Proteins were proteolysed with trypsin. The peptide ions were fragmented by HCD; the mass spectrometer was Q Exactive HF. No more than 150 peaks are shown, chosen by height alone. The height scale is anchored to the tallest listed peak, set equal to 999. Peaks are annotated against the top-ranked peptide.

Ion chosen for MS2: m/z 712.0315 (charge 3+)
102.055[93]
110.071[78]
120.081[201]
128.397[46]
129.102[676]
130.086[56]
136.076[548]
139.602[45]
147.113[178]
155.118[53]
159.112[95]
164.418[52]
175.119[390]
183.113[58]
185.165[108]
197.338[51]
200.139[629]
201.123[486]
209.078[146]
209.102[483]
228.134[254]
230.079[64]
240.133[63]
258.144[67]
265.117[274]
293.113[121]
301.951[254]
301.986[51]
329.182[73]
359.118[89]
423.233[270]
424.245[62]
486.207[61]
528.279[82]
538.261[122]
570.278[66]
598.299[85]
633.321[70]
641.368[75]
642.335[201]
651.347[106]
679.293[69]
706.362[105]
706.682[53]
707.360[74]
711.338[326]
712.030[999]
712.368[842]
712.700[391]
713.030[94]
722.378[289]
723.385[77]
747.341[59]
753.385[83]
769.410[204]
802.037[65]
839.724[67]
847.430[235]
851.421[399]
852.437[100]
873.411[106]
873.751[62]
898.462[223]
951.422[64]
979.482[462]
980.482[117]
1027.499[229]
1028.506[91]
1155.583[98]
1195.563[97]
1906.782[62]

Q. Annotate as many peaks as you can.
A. 175.12 y1+ +R, 423.23 y3+ +TF, 538.26 y4+ +D, 651.35 y5+ +I, 722.38 y6+ +A, 851.42 y7+ +E, 979.48 y8+ +Q, 528.28 b4+, 641.37 b5+ +I, 769.41 b6+ +Q, 898.46 b7+ +E, 1027.50 b8+ +E, 1155.58 b9+ +K, 642.34 b10++ +Q, 633.32 b10-H2O++, 847.43 b14-H2O++, 706.36 precursor-NH3+++, 712.03 precursor+++, 102.06 Imm-E, 120.08 Imm-F, 712.37 precursor+++ isotope, 712.70 precursor+++ 2nd isotope, 713.03 precursor+++ 3rd isotope, 723.39 y6+ isotope, 980.48 y8+ isotope, 1028.51 b8+ isotope

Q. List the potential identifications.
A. IREEIQEEKQEAIDTFR
Estimated confidence: firm, 99%
Also possible: nothing close

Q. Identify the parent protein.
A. (thale cress) hypothetical protein (AT9943_LOCUS12349, A0A7G2ETK8), residues 118 to 134; the same sequence is also encoded elsewhere (other genes: 4).

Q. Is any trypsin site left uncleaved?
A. 2 altogether: after R2 and K9.

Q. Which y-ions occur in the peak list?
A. y1, y3, y4, y5, y6, y7 and y8.

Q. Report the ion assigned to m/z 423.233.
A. Peak at m/z 423.233, assigned y3+: the last 3 residues (TFR), charge 1+.